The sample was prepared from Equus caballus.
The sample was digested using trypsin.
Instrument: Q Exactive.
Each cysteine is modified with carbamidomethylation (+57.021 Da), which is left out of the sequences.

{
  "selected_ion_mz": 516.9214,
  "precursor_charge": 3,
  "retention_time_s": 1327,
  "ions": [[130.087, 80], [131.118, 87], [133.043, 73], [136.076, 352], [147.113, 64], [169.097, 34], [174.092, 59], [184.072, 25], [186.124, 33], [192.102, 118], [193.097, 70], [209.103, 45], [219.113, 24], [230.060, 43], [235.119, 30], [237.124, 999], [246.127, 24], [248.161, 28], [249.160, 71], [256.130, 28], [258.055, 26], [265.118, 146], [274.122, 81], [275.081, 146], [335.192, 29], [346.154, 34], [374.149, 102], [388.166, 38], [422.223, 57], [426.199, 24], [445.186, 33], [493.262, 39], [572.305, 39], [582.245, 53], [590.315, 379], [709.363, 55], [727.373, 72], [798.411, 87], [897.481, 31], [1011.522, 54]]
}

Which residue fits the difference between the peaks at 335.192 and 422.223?
The gap equals 87.031 and corresponds to serine (S), which has a residue mass of 87.032.

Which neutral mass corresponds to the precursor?
1547.742 Da, calculated as (m/z − 1.00728) × 3.

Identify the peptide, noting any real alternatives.
  TYICNVAHPASSTK | 99%

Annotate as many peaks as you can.
y1-NH3+ 130.087, immonium C(cam) 133.043, immonium Y 136.076, y1+ 147.113, int PA 169.097, int AH 209.103, int HP 235.119, a2+ 237.124, int IC-CO 246.127, y2+ 248.161, int PAS 256.130, b2+ 265.118, int IC 274.122, int CN 275.081, y3+ 335.192, int CNV 374.149, int ICN 388.166, y4+ 422.223, int CNVA 445.186, y5+ 493.262, y6-H2O+ 572.305, y6+ 590.315, y7-H2O+ 709.363, y7+ 727.373, y8+ 798.411, y9+ 897.481, y10+ 1011.522

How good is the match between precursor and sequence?
The computed m/z is 516.9207; the error is therefore +1.4 ppm.

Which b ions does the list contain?
b2.

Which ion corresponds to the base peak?
Identity of m/z 237.124: a2+ - the first 2 residues (TY), charge 1+, minus CO.